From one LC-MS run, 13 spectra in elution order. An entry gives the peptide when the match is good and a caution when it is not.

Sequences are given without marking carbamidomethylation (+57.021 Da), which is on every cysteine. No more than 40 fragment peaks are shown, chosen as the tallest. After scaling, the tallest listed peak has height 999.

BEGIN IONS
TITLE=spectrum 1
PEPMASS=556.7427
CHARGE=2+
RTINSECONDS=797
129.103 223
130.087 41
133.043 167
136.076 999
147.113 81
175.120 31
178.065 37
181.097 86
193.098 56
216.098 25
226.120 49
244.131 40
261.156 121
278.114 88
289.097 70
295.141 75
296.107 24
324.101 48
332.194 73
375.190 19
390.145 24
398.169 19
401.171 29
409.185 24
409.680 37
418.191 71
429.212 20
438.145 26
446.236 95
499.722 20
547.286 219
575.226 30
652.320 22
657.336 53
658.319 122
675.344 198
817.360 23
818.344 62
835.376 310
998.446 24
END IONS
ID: GGYCQTNANK
Match confidence: 99%
Error: -0.7 ppm
Intensity explained: 88%
Bond coverage: 8 of 9
Residues whose order the peaks leave open: none
Interpreted peaks: {"y1": 147.113, "y2": 261.156, "y3": 332.194, "y4": 446.236, "y5": 547.286, "y6": 675.344, "y7": 835.376, "y7^2+": 418.191, "y8": 998.446, "y8^2+": 499.722, "b3": 278.114, "b4": 438.145, "y1-18": 129.103, "y1-17": 130.087, "y2-17": 244.131, "y4-17": 429.212, "y6-18": 657.336, "y6-17": 658.319, "y7-18": 817.360, "y7-17": 818.344, "y7-18^2+": 409.185, "y7-17^2+": 409.680, "internal TN": 216.098, "internal CQ": 289.097, "internal YC-28": 296.107, "internal YC": 324.101, "internal CQT": 390.145, "C(cam) immonium": 133.043, "Y immonium": 136.076}

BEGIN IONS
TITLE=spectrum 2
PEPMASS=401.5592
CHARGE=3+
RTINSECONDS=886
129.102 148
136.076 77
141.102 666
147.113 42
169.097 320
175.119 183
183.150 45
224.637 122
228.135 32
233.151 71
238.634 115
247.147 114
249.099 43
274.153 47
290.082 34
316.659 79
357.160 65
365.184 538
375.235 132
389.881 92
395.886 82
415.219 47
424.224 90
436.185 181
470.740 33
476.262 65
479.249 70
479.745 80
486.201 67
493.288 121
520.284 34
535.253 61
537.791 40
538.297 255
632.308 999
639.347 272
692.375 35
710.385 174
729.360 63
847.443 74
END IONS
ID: KVQHATYTVR
Match confidence: 99%
Error: -0.8 ppm
Intensity explained: 36%
Bond coverage: 7 of 9
Residues whose order the peaks leave open: V2-Q3, T8-V9
Interpreted peaks: {"y1": 175.119, "y3": 375.235, "y4": 538.297, "y5": 639.347, "y6": 710.385, "y7": 847.443, "y7^2+": 424.224, "y9^2+": 537.791, "b4": 493.288, "b4^2+": 247.147, "y4-18": 520.284, "y6-18": 692.375, "y7-18^2+": 415.219, "y8-18^2+": 479.249, "y8-17^2+": 479.745, "b4-17": 476.262, "b4-17^2+": 238.634, "b5-17^2+": 274.153, "precursor-17^3+": 395.886, "Y immonium": 136.076}

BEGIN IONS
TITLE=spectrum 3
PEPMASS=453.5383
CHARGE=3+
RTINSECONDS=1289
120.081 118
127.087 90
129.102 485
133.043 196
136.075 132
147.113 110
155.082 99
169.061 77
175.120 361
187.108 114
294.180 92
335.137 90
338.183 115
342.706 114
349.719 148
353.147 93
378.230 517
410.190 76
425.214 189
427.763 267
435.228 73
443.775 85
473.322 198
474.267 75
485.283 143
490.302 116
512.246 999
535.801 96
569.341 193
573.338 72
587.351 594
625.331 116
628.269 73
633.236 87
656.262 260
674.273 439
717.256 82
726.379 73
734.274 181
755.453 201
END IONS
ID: CNDKDTLSSYR
Match confidence: 99%
Error: -0.1 ppm
Intensity explained: 33%
Bond coverage: 6 of 10
Residues whose order the peaks leave open: C1-D5
Interpreted peaks: {"y1": 175.120, "y2": 338.183, "y3": 425.214, "y4": 512.246, "y5": 625.331, "y6": 726.379, "b5": 633.236, "b6": 734.274, "b6-17": 717.256, "a1": 133.043, "Y immonium": 136.075}

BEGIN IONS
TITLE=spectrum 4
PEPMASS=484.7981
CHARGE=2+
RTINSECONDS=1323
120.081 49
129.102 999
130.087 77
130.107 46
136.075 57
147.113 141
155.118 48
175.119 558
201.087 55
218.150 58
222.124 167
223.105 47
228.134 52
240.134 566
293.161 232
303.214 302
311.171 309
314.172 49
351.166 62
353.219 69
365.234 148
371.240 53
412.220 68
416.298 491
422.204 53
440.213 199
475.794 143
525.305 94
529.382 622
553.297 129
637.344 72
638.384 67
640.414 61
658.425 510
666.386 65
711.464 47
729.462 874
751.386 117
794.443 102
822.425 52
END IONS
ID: [-17.0265]-QKAELLKR
Match confidence: 99%
Error: +0.2 ppm
Intensity explained: 73%
Bond coverage: 6 of 7
Residues whose order the peaks leave open: Q1-K2
Interpreted peaks: {"y1": 175.119, "y2": 303.214, "y3": 416.298, "y4": 529.382, "y5": 658.425, "y6": 729.462, "y6^2+": 365.234, "b2": 240.134, "b3": 311.171, "b4": 440.213, "b5": 553.297, "b6": 666.386, "y5-18": 640.414, "b2-18": 222.124, "b2-17": 223.105, "b3-18": 293.161, "b4-18": 422.204, "a4": 412.220, "a5": 525.305, "a6": 638.384, "precursor-18^2+": 475.794, "internal AE": 201.087, "internal AEL": 314.172}

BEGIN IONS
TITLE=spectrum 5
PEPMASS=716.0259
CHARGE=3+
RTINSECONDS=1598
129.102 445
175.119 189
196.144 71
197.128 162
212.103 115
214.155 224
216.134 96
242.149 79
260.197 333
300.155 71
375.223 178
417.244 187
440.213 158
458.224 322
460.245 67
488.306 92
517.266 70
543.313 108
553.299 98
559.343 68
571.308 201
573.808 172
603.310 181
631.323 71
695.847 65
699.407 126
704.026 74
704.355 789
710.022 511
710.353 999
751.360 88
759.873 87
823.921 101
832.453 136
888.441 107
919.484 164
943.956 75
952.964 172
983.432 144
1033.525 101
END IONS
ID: QLEEKQEDLNSKTADIER
Match confidence: 99%
Error: +0.4 ppm
Intensity explained: 66%
Bond coverage: 14 of 17
Residues whose order the peaks leave open: Q1-L2, A14-D15, I16-E17
Interpreted peaks: {"y1": 175.119, "y3": 417.244, "y5": 603.310, "y6": 704.355, "y7": 832.453, "y8": 919.484, "y8^2+": 460.245, "y9": 1033.525, "y9^2+": 517.266, "y10^2+": 573.808, "y11^2+": 631.323, "y12^2+": 695.847, "y13^2+": 759.873, "y14^2+": 823.921, "y15^2+": 888.441, "y16^2+": 952.964, "b2": 242.149, "y13-17^2+": 751.360, "y16-18^2+": 943.956, "b8-17": 983.432, "a2": 214.155, "precursor-18^3+": 710.022, "precursor-17^3+": 710.353, "internal SK": 216.134, "internal ADI": 300.155}

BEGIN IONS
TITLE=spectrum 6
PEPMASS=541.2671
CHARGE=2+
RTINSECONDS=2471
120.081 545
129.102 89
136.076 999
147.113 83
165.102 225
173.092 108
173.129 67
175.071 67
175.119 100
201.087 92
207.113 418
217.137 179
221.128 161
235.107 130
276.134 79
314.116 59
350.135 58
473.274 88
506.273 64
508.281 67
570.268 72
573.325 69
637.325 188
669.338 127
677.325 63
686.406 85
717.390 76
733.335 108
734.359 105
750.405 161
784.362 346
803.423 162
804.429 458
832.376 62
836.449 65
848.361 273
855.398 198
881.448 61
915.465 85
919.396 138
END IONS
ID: EAMLEM[+15.9949]TLK
Match confidence: 90%
Error: +0.1 ppm
Intensity explained: 16%
Bond coverage: 5 of 8
Residues whose order the peaks leave open: E1-A2, M6-L8
Interpreted peaks: {"y1": 147.113, "y4": 508.281, "y5": 637.325, "y6": 750.405, "y7": 881.448, "b2": 201.087, "y1-18": 129.102, "y5-64": 573.325, "y6-64": 686.406, "b3-18": 314.116, "a2": 173.092}
Probable second peptide in the scan: YADYTM[+15.9949]FR, charge 2, m/z 541.73; its peaks: y1 175.119, b2 235.107, b3 350.135, y4 570.268, y5 733.335, y6 848.361, y7 919.396

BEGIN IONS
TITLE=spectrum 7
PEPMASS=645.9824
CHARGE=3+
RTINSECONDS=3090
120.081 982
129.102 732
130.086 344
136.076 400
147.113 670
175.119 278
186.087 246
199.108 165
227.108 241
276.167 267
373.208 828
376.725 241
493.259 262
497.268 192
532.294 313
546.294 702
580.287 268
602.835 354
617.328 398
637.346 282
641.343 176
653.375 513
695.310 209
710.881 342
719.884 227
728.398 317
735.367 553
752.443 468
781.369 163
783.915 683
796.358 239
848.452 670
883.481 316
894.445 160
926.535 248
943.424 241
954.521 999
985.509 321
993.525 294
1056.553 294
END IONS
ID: EHYHTLIVFTDGAYNR
Match confidence: 90%
Error: -1.1 ppm
Intensity explained: 22%
Bond coverage: 7 of 15
Residues whose order the peaks leave open: E1-L6, G12-N15
Interpreted peaks: {"y1": 175.119, "y5": 580.287, "y6": 695.310, "y7": 796.358, "y8": 943.424, "b6": 781.369, "b7": 894.445, "b8": 993.525, "b8^2+": 497.268, "F immonium": 120.081, "Y immonium": 136.076}

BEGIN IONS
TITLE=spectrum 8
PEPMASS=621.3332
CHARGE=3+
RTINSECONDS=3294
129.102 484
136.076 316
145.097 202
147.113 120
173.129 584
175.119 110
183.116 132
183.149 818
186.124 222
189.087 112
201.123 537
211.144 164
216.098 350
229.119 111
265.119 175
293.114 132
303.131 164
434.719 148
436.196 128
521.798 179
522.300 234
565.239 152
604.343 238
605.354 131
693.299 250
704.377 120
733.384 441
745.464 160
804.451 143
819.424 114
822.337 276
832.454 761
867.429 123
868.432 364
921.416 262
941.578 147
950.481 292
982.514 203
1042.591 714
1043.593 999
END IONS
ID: LKYVQLPVVEQETCR
Match confidence: 99%
Error: +0.5 ppm
Intensity explained: 16%
Bond coverage: 7 of 14
Residues whose order the peaks leave open: L1-L6, P7-V8, T13-C14
Interpreted peaks: {"y1": 175.119, "y3": 436.196, "y4": 565.239, "y5": 693.299, "y6": 822.337, "y7": 921.416, "b6": 745.464, "b8": 941.578, "Y immonium": 136.076}

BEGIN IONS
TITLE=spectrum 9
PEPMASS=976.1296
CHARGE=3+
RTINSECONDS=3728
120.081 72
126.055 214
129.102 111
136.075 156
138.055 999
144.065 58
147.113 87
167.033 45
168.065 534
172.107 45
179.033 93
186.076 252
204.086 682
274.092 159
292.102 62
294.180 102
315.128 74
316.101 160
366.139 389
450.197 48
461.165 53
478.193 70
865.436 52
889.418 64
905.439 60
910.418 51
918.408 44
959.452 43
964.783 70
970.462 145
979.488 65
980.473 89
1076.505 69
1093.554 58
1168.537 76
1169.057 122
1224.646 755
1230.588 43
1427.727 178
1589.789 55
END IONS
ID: QADYIGKDCVAAYQNHLNGETNGLFK
Match confidence: 90%
Error: -1.6 ppm
Intensity explained: 18%
Bond coverage: 7 of 25
Residues whose order the peaks leave open: Q1-D3, G6-L17, G19-L24
Interpreted peaks: {"y1": 147.113, "y2": 294.180, "y8": 865.436, "y9": 979.488, "y21^2+": 1168.537, "b3": 315.128, "b4": 478.193, "y1-18": 129.102, "b4-17": 461.165, "a2": 172.107, "a4": 450.197, "precursor-17^3+": 970.462, "F immonium": 120.081, "Y immonium": 136.075}

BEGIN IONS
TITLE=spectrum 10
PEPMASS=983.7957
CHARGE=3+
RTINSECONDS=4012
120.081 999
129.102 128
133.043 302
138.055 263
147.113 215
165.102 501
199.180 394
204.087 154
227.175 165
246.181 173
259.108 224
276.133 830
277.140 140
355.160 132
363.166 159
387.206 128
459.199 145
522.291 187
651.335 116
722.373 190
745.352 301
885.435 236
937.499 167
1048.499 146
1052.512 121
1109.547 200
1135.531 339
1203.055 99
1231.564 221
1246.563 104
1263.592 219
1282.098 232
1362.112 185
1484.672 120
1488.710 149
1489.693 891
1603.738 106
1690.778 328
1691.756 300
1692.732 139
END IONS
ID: LLCTGGSSAYRDAISCQGDSGGSLFLEK
Match confidence: 90%
Error: +0.3 ppm
Intensity explained: 35%
Bond coverage: 8 of 27
Residues whose order the peaks leave open: G6-I14, S15-Q17, G18-D19, S20-E27
Interpreted peaks: {"y1": 147.113, "y9": 937.499, "y11": 1109.547, "y14": 1484.672, "y23^2+": 1203.055, "y24^2+": 1231.564, "y25^2+": 1282.098, "y26^2+": 1362.112, "b2": 227.175, "b3": 387.206, "y1-18": 129.102, "a2": 199.180, "F immonium": 120.081, "C(cam) immonium": 133.043}
Probable second peptide in the scan: FQSNPQQSYYAEFEVK, charge 2, m/z 982.95; its peaks: y2 246.181, b2 276.133, b3 363.166, y4 522.291, y5 651.335, y6 722.373, y7 885.435, y8 1048.499, y9 1135.531, y10 1263.592, y12 1488.710

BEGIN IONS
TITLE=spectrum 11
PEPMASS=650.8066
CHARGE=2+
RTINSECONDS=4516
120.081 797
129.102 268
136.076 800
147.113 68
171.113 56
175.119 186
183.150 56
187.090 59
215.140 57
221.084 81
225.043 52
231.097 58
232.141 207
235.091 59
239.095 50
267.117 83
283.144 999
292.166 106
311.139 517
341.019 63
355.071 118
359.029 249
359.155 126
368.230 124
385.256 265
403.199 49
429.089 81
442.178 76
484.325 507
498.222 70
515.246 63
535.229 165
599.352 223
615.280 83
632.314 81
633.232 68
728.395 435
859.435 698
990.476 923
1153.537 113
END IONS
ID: FYMMEDVPLR
Match confidence: 99%
Error: -0.4 ppm
Intensity explained: 73%
Bond coverage: 8 of 9
Residues whose order the peaks leave open: P8-L9
Interpreted peaks: {"y1": 175.119, "y3": 385.256, "y4": 484.325, "y5": 599.352, "y6": 728.395, "y7": 859.435, "y8": 990.476, "y9": 1153.537, "b2": 311.139, "b3": 442.178, "y3-17": 368.230, "a2": 283.144, "F immonium": 120.081, "Y immonium": 136.076}

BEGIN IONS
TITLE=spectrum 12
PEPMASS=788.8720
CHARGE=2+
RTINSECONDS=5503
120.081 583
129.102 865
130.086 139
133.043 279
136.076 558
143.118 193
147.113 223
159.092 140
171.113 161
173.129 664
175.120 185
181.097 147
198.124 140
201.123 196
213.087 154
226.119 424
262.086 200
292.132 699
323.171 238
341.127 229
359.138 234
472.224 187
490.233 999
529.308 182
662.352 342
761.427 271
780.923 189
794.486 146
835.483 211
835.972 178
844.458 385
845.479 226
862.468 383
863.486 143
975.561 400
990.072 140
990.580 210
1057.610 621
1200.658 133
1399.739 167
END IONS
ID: QTCVDGVVDLPTCL
Match confidence: 60%
Interpreted peaks: {"y2": 292.132, "y4": 490.233, "y4-18": 472.224, "b2-17": 213.087, "C(cam) immonium": 133.043}

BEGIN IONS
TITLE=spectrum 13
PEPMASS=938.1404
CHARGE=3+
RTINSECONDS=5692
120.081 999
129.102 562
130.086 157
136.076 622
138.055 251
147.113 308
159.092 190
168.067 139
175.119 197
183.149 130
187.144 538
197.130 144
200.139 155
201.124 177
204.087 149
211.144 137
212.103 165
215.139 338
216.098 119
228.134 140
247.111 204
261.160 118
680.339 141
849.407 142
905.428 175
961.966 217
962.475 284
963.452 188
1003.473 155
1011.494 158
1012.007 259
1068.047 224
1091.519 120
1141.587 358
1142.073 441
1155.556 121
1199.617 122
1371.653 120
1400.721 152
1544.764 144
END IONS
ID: GMQTLFLVLDNDCYRPLGLESGSVK
Match confidence: 90%
Error: +2.1 ppm
Intensity explained: 43%
Bond coverage: 7 of 24
Residues whose order the peaks leave open: G1-L5, D10-P16, L17-V24
Interpreted peaks: {"y1": 147.113, "y16^2+": 905.428, "y17^2+": 961.966, "y18^2+": 1011.494, "y19^2+": 1068.047, "y20^2+": 1141.587, "b16^2+": 962.475, "y1-18": 129.102, "y1-17": 130.086, "F immonium": 120.081, "Y immonium": 136.076}

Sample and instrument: The sample originates from Dicentrarchus labrax. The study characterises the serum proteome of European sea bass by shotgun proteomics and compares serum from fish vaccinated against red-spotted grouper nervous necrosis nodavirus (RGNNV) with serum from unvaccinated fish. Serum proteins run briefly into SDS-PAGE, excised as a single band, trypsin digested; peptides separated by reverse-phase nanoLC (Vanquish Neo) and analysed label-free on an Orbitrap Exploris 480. Sample conditions: material: blood serum. Protein digestion was performed with trypsin. The instrument in this experiment was Orbitrap Exploris 480.